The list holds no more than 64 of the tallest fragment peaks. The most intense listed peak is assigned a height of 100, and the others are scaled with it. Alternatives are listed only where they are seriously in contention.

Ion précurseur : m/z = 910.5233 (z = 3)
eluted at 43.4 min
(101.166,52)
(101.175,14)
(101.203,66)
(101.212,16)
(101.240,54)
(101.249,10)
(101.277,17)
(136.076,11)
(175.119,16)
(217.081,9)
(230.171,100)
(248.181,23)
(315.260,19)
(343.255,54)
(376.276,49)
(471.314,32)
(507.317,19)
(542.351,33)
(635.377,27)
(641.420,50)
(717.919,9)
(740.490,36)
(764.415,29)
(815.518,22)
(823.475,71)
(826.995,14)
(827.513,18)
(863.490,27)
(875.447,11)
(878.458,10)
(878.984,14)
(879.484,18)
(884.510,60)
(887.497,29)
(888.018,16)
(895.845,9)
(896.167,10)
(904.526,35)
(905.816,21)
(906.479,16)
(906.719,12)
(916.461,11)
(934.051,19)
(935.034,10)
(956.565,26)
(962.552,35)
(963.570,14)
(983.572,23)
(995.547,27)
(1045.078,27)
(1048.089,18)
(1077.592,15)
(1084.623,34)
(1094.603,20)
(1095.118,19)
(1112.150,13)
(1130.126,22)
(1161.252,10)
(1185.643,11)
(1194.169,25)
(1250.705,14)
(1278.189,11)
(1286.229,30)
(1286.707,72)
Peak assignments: 376.28 -> y1 | 507.32 -> y2 | 635.38 -> y3 | 764.42 -> y4 | 863.49 -> y5 | 962.55 -> y6 | 1077.59 -> y7 | 717.92 -> y8^2 | 823.48 -> y10^2 | 887.50 -> y11^2 | 995.55 -> y13^2 | 1045.08 -> y14^2 | 1094.60 -> y15^2 | 1130.13 -> y16^2 | 1194.17 -> y17^2 | 343.26 -> b1 | 471.31 -> b2 | 542.35 -> b3 | 641.42 -> b4 | 740.49 -> b5 | 827.51 -> b6 | 956.57 -> b7 | 1084.62 -> b8 | 827.00 -> b11^2 | 884.51 -> b12^2 | 934.05 -> b13^2 | 983.57 -> b14^2 | 1048.09 -> b15^2 | 878.98 -> y11-NH3^2 | 1185.64 -> y17-NH3^2 | 315.26 -> a1 | 904.53 -> precursor-H2O^3 | 217.08 -> SE internal | 230.17 -> cleaved tag | 879.48 -> y11-NH3^2 M+1
Possible identities:
1. (tmt)-LQAVVSEQPNK(tmt)DVVEQMK(tmt) (0.99)
Chemical formula: C111[13C]12H208N27[15N]3O36S | Intensity explained: 63% | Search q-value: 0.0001 | Source protein: Kinectin 1 (Ktn1, A0A8I6A4W2) | Precursor neutral mass: 2728.548 Da

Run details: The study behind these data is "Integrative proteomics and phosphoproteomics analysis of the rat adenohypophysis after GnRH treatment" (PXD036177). The sample comes from Rattus norvegicus. Conditions of this sample: material: adenohypophysis; multiplexed conditions: negative control and GnRH (gonadorelin) treated. The protein sample was treated with trypsin for digestion. Instrument: Q Exactive HF, HCD.